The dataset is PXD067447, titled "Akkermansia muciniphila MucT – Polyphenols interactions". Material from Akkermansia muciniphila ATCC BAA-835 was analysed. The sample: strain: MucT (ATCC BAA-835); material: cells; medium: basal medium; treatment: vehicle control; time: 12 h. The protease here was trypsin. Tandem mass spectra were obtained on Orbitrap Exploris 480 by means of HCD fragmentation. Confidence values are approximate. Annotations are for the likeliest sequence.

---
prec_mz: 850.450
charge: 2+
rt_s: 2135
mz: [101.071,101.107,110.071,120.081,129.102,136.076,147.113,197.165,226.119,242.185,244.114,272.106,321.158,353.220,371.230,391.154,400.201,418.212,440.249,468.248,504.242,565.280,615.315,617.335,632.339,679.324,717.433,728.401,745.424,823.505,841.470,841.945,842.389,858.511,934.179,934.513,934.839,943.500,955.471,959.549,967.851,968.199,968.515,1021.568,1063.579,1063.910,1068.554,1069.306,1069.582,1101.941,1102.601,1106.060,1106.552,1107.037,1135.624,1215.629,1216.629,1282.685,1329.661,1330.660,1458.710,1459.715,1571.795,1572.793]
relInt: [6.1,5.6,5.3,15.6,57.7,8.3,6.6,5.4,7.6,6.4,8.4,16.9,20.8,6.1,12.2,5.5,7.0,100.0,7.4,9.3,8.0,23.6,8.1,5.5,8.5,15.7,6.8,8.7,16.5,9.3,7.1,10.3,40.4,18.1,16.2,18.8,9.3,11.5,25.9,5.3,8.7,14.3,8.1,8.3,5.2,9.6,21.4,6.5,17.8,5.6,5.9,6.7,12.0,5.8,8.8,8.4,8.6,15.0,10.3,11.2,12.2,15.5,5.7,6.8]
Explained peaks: y1 +K 147.113, y2 +C[Propionamide] 321.158, y3 +P 418.212, y4 +F 565.280, y5 +N 679.324, y6 +Y 842.389, y7 +I 955.471, y8 +L 1068.554, y9 +F 1215.629, y10 +N 1329.661, y11 +E 1458.710, y12 +L 1571.795, b2 +KL 242.185, b3 +E 371.230, b5 +NF 632.339, b6 +L 745.424, b7 +I 858.511, b8 +Y 1021.568, b9 +N 1135.624, b10 +F 1282.685, y1-18 129.102, y3-18 400.201, b3-18 353.220, b4-17 468.248, b5-17 615.315, b6-17 728.401, a1 101.107, a6 717.433, parent-17^2 841.945, internal PC[Propionamide] 272.106, internal LENF 504.242, imm F 120.081, imm Y 136.076, y9 iso1 1216.629, y10 iso1 1330.660, y11 iso1 1459.715, y12 iso1 1572.793
Proposed peptide: KLENFLIYNFPC[Propionamide]K
ID confidence: high
Other candidates: none in contention
Elemental formula: C81H122N18O20S
Monoisotopic mass: 1698.8803 Da
Intensity explained: 72%
Bond coverage: 12 of 12
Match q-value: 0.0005
Protein: Beta-galactosidase (Amuc_1686, B2UM60)
Precursor neutral mass: 1698.885 Da